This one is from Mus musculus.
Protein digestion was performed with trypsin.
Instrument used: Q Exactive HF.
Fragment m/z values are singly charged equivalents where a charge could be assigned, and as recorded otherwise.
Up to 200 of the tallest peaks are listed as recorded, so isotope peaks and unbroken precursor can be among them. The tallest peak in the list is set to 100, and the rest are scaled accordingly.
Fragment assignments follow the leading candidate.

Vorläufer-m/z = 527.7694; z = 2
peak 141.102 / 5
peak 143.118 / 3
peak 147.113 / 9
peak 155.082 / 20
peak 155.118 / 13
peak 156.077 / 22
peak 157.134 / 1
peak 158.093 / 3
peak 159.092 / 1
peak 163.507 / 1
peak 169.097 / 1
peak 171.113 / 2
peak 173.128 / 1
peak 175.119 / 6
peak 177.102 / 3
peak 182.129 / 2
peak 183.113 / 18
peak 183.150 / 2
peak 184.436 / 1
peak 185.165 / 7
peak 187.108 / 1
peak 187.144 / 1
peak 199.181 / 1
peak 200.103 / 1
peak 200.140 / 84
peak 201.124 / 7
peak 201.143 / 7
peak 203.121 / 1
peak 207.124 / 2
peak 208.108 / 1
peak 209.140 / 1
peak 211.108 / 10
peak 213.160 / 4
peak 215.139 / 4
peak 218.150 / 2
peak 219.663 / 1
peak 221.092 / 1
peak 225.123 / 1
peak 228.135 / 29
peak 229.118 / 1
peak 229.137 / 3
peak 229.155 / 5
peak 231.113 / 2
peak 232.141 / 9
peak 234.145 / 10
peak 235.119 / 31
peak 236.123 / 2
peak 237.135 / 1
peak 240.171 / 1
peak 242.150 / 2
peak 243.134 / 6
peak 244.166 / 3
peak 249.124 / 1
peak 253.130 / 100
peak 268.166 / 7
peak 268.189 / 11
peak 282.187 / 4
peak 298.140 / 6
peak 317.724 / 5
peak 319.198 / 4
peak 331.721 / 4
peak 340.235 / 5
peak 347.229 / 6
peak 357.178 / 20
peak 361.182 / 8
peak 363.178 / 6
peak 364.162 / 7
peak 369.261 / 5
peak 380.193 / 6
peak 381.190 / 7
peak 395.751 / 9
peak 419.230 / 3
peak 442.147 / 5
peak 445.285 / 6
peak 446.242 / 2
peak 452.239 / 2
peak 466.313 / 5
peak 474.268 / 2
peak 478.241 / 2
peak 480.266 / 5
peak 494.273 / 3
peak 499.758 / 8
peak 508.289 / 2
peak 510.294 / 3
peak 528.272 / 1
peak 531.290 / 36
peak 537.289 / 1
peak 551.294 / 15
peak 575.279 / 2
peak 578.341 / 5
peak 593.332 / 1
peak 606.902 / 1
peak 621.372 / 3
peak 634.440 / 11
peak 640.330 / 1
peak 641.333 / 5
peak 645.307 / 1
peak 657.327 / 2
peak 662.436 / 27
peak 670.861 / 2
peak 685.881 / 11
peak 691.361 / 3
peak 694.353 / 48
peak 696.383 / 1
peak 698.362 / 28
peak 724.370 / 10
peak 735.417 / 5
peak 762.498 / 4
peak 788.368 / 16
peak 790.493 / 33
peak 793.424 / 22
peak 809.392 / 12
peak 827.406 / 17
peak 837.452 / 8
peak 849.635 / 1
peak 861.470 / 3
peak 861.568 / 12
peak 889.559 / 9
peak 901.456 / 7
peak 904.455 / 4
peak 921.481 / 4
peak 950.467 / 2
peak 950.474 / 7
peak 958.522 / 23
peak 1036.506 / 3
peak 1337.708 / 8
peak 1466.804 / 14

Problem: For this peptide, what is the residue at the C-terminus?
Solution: Histidine, i.e. H.

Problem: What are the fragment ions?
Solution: 156.08 -> y1 | 200.14 -> a2 | 201.14 -> a2 isotope | 211.11 -> b2-NH3 | 228.14 -> b2 | 229.14 -> b2 isotope | 235.12 -> y2-H2O | 236.12 -> y2-H2O isotope | 253.13 -> y2 | 357.18 -> b3 | 363.18 -> y3-H2O | 364.16 -> y3-NH3 | 381.19 -> y3 | 446.24 -> internal-FGLQ | 494.27 -> y4 | 551.29 -> y5 | 657.33 -> b6-NH3 | 698.36 -> y6 | 809.39 -> y7-H2O | 827.41 -> y7

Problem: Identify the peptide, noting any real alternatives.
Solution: NLEFGLQPH, near certain

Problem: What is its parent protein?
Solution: G/T mismatch-specific thymine DNA glycosylase (Tdg, P56581), residues 260 to 268.

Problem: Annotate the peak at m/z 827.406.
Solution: Ion: y7. m/z: 827.406. Corresponds to the last 7 residues (EFGLQPH), charge 1+.

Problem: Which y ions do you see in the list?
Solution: y1, y2, y3, y4, y5, y6 and y7.